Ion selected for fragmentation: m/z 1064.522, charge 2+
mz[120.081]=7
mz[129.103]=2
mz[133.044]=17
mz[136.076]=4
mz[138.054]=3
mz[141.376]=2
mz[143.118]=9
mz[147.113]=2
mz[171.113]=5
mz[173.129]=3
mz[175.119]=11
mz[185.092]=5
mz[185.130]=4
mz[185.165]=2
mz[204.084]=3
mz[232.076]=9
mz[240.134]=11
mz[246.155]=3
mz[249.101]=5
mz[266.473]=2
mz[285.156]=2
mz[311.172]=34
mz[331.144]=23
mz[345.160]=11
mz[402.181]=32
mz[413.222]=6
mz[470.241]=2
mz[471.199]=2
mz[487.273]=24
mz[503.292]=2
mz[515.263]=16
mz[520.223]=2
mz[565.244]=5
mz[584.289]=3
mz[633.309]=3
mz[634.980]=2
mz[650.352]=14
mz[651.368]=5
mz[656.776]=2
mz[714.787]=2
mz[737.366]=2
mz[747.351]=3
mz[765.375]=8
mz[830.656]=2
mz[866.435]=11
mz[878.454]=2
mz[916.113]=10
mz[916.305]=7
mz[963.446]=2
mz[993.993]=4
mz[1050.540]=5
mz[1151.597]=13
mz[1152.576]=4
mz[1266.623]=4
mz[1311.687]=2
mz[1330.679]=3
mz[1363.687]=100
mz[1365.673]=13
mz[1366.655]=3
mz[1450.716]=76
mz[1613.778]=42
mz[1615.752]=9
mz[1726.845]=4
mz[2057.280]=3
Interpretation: GLC[Carbamidomethyl]ALYSPDTAITDFSAVAR
Conf.: 99%
Next best: none in contention
Bonds covered: 14 of 19; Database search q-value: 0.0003; Protein: L-2-hydroxyglutarate dehydrogenase, mitochondrial (Tb10.6k15.1040, Q38A39); Position in protein: 187-206; Organism: Trypanosoma brucei; Precursor neutral mass: 2127.029 Da
Assigned peaks: 1363.69 y13, 1450.72 y14, 1613.78 y15, 402.18 b4, 331.14 b3, 133.04 C(cam) immonium, 515.26 b5, 650.35 y6, 1151.60 y11, 175.12 y1, 345.16 internal-LC[Carbamidomethyl]A, 866.44 y8, 232.08 internal-C[Carbamidomethyl]A, 143.12 a2, 120.08 F immonium, 171.11 b2, 185.09 internal-SP, 1050.54 y10, 136.08 Y immonium, 1726.85 y16, 185.13 internal-AL, 1266.62 y12, 747.35 b7-H2O, 246.16 y2, 503.29 y5

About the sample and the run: The biological material was derived from Trypanosoma brucei. The sample: material: cells; time: bloodstream form. The peptides result from digestion with trypsin. The experiment used Q Exactive as its mass spectrometer. Fragments with a clear isotope pattern were recalculated as singly charged ions.